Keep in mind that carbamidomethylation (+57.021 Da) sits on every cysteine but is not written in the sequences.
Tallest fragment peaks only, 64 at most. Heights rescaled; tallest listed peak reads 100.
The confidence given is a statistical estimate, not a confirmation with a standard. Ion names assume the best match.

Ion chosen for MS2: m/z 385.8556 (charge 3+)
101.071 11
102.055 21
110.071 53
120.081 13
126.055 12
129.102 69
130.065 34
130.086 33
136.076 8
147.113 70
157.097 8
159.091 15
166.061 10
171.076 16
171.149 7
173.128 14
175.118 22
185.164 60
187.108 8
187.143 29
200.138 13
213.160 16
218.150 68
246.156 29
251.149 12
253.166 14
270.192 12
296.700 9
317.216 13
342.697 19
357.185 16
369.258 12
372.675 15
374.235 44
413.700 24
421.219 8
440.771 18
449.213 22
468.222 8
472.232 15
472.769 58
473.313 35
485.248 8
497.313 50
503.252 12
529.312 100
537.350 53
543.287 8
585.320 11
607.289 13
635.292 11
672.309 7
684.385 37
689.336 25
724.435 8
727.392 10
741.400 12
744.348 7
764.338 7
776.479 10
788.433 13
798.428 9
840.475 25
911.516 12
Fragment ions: 175.12 is y1 | 246.16 is y2 | 503.25 is y4 | 689.34 is y5 | 413.70 is y6^2+ | 357.19 is y3-NH3 | 485.25 is y4-H2O | 672.31 is y5-NH3 | 449.21 is b4-H2O | 635.29 is b5-H2O | 764.34 is b6-H2O | 102.06 is a1 | 101.07 is imm(Q) | 110.07 is imm(H) | 159.09 is imm(W)
Best candidate: ESIHWEQAR 0.99
Modified residues: none | Molecular formula: C50H74N16O16 | Monoisotopic mass: 1154.5469 Da | Precursor error: -1.6 ppm | Share of listed intensity explained: 20% | Measured neutral mass: 1154.545 Da
Further peaks fit a co-eluting peptide: VLRPAM[+15.9949]VGVAK, 3+, precursor 386.23. Ions: 147.11 is y1 | 213.16 is b2 | 218.15 is y2 | 317.22 is y3 | 369.26 is b3 | 537.35 is b5 | 684.39 is b6 | 788.43 is y8 | 840.48 is b8

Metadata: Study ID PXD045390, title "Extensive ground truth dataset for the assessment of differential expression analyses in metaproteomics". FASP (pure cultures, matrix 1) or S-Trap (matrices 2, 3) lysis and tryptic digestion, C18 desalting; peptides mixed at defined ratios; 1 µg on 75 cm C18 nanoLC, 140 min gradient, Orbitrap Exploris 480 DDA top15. The protein sample was treated with trypsin for digestion. Fragment spectra were generated by HCD and measured on Orbitrap Exploris 480.